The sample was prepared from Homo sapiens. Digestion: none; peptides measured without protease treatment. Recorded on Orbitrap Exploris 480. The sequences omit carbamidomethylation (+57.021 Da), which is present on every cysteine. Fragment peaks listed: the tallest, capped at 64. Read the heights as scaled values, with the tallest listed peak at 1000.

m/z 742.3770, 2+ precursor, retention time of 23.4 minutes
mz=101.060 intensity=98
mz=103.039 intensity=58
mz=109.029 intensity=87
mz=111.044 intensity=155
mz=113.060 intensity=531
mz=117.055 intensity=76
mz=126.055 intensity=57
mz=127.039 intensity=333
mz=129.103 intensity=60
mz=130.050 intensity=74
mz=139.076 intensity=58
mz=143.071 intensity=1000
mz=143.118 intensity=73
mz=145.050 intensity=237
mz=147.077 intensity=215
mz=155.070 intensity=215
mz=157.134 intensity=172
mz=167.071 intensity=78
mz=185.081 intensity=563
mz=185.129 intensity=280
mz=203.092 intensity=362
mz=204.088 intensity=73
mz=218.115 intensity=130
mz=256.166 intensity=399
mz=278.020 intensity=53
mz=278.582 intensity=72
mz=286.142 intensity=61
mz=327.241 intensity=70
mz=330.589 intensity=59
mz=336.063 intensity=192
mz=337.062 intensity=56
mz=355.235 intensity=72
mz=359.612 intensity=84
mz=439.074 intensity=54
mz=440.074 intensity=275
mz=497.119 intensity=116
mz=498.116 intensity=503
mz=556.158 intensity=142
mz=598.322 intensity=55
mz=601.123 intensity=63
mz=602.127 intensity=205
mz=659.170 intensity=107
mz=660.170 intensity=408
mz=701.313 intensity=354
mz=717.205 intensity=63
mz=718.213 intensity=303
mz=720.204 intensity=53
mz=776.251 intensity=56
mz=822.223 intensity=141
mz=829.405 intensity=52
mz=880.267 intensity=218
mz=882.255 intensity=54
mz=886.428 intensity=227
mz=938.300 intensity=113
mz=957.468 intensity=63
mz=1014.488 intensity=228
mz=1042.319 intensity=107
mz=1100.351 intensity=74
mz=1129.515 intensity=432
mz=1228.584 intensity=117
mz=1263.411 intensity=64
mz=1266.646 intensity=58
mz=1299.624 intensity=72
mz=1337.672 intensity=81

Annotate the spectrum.
y1-NH3+: 130.050
y1+: 147.077
a2+: 157.134
b2+: 185.129
y2+: 218.115
b3+: 256.166
internal AVD: 286.142
a4+: 327.241
b4+: 355.235
b7+: 598.322
y7+: 701.313
y8+: 829.405
y9+: 886.428
y10+: 957.468
y11+: 1014.488
y12+: 1129.515
y13+: 1228.584
b14+: 1266.646
y14+: 1299.624
b15+: 1337.672

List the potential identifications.
  ALAVDGAGKPGAEEAQ	high

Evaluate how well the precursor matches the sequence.
We calculate m/z 742.3730, so the error is +5.4 ppm.

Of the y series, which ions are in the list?
y1, y2, y7, y8, y9, y10, y11, y12, y13 and y14.

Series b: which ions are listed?
b2, b3, b4, b7, b14 and b15.